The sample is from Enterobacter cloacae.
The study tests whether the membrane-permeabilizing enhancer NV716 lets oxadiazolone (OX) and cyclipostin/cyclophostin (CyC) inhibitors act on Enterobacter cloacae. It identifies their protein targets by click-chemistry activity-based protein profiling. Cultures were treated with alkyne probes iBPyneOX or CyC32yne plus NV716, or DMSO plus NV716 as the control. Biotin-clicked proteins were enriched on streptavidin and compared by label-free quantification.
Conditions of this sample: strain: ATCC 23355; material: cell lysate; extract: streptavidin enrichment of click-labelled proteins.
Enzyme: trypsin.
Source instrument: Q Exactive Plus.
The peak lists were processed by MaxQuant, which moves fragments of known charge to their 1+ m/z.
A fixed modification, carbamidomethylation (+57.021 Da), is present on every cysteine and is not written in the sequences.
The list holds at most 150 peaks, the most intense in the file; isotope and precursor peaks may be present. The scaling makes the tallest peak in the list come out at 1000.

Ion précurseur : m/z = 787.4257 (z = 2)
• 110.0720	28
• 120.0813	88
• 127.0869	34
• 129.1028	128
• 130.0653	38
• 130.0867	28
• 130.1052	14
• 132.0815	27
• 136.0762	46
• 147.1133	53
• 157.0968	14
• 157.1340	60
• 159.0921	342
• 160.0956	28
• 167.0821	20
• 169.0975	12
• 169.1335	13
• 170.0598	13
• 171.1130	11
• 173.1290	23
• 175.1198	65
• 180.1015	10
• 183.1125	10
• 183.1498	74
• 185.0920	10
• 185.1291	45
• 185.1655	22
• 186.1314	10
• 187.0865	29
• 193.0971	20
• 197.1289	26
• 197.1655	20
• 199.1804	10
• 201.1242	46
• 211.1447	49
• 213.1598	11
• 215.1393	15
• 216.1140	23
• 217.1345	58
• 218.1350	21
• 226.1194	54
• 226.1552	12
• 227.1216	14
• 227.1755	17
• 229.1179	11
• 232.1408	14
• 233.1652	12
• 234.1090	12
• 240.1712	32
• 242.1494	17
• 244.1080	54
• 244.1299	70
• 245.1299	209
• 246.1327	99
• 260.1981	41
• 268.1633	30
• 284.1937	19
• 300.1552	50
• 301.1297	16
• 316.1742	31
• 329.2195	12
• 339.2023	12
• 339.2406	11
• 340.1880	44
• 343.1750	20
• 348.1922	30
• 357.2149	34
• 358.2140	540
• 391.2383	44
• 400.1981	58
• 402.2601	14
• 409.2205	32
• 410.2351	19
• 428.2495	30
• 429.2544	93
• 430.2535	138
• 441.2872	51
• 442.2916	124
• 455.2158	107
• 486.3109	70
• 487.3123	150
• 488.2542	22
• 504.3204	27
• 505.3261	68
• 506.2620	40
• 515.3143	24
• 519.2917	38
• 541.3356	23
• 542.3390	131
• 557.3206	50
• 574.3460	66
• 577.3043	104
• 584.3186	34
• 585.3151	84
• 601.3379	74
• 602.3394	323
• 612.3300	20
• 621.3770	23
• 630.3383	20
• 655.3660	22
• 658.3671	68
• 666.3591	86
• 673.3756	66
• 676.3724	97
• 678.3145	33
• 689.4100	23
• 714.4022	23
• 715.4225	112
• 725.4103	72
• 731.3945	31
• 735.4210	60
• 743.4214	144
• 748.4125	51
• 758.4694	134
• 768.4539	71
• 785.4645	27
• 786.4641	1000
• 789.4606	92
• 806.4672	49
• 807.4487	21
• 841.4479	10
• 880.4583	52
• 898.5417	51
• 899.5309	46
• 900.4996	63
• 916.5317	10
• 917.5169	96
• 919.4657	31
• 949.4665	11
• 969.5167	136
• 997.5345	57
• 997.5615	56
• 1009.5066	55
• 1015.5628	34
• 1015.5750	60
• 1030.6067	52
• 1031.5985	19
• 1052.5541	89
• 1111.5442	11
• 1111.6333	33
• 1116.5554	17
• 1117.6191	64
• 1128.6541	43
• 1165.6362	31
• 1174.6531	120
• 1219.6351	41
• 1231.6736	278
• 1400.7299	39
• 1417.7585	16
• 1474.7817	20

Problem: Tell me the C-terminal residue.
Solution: Lysine, written K.

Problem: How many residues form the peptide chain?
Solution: The peptide is 15 residues long.

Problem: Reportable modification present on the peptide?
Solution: No, none.

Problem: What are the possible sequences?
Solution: VGWGGSLQLVADMIK 99%

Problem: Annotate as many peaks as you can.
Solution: 129.1028 = a2 | 130.0867 = y1-NH3 | 130.1052 = a2 13C | 147.1133 = y1 | 157.0968 = b2 | 159.0921 = W immonium | 160.0956 = W immonium 13C | 260.1981 = y2 | 301.1297 = internal GWG | 343.1750 = b3 | 391.2383 = y3 | 400.1981 = b4 | 488.2542 = y4-H2O | 506.2620 = y4 | 577.3043 = y5 | 658.3671 = y6-H2O | 676.3724 = y6 | 789.4606 = y7 | 900.4996 = y8-NH3 | 917.5169 = y8 | 997.5615 = b10 | 1030.6067 = y9 | 1117.6191 = y10 | 1174.6531 = y11 | 1231.6736 = y12 | 1400.7299 = y13-NH3 | 1417.7585 = y13 | 1474.7817 = y14

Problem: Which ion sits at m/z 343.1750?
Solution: m/z: 343.1750 | Ion: b3 | Description: the first 3 residues (VGW), charge 1+

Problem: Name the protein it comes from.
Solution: NADH-quinone oxidoreductase subunit H (nuoH, A0A144HHE4), residues 52 to 66.

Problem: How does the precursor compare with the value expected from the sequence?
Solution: The m/z calculates to 787.4240, so the error is +2.2 ppm.

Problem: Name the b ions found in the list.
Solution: b2, b3, b4 and b10.